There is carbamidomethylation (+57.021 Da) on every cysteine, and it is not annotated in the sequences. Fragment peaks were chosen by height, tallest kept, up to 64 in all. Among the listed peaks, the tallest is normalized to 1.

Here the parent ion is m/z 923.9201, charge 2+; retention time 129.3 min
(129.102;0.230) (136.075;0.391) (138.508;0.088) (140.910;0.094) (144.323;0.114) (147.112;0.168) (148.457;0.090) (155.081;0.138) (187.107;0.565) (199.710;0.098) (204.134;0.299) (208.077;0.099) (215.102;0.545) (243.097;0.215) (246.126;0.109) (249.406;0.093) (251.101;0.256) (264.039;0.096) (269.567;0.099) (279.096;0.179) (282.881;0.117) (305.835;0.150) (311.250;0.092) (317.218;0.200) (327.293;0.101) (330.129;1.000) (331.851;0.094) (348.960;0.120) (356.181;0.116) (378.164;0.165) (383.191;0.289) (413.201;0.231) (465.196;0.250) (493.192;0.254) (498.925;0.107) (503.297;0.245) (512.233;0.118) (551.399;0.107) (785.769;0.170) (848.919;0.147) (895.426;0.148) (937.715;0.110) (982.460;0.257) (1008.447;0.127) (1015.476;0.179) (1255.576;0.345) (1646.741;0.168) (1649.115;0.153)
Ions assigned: {"y1-18": 129.102, "Y immonium": 136.075, "y1": 147.112, "a2": 187.107, "y2": 204.134, "b2": 215.102, "int. DY-28": 251.101, "int. DY": 279.096, "y3": 317.218, "b3": 330.129, "int. VDY": 378.164, "a4": 465.196, "b4": 493.192, "y4": 503.297, "y7": 895.426, "y8": 982.460, "y10": 1255.576}
Match: DVDYVCISDNYWLGK
Confidence: very high
Mods: only the fixed ones; Error: +0.7 ppm; Explained intensity: 58%; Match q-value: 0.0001; Source protein: Cytosolic non-specific dipeptidase (CNDP2, A0A671W6L7); Species: Sparus aurata; Neutral mass: 1845.826 Da; Stretches of unproven order: D1-V2, C6-I7, D9-Y11

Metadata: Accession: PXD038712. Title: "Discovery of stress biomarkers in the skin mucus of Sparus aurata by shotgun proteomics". Material from Sparus aurata was analysed. The protease here was trypsin. MS instrument: Q Exactive.